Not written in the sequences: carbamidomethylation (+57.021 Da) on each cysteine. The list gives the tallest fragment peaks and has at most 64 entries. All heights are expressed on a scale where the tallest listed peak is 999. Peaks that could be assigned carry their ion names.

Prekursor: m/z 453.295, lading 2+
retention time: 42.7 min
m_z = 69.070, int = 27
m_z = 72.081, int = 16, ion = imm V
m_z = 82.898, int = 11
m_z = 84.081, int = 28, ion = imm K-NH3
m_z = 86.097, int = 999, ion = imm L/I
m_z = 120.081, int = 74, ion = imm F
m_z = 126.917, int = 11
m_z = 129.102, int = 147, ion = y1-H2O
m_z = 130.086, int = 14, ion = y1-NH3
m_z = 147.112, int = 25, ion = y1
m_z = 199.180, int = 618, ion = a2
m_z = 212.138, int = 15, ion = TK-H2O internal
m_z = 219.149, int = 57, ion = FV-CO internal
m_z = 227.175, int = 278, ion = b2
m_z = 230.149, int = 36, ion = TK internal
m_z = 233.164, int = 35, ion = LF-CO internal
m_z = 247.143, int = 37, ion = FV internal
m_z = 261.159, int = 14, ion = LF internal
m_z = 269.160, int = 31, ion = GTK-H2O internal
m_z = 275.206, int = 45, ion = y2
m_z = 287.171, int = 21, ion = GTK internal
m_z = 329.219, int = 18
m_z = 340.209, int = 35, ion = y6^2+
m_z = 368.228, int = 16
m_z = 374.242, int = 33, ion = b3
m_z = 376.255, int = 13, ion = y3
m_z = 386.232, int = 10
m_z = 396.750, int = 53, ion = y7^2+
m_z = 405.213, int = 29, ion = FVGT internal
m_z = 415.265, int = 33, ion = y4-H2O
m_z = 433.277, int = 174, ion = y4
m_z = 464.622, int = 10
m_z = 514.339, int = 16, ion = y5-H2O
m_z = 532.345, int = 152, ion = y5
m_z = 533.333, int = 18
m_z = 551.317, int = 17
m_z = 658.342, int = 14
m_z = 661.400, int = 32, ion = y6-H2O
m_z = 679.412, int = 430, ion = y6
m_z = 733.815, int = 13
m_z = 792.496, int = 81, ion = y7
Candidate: ILFVGTKK
Estimated confidence: 99%
Other contenders: none in contention
Modifications: none; Calculated mass: 904.5746 Da; Intensity explained: 96%; Backbone bonds with an ion: 7 of 7; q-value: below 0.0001; Protein's organism: Bacillus atrophaeus

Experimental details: Sampled organism(s): Bacillus atrophaeus ATCC 9372. Recorded for this sample: strain: ATCC 9372; material: spores; extract: SDS-PAGE single band, trypsin digest. Proteins were cut into peptides with trypsin. The experiment used Q Exactive HF as its mass spectrometer.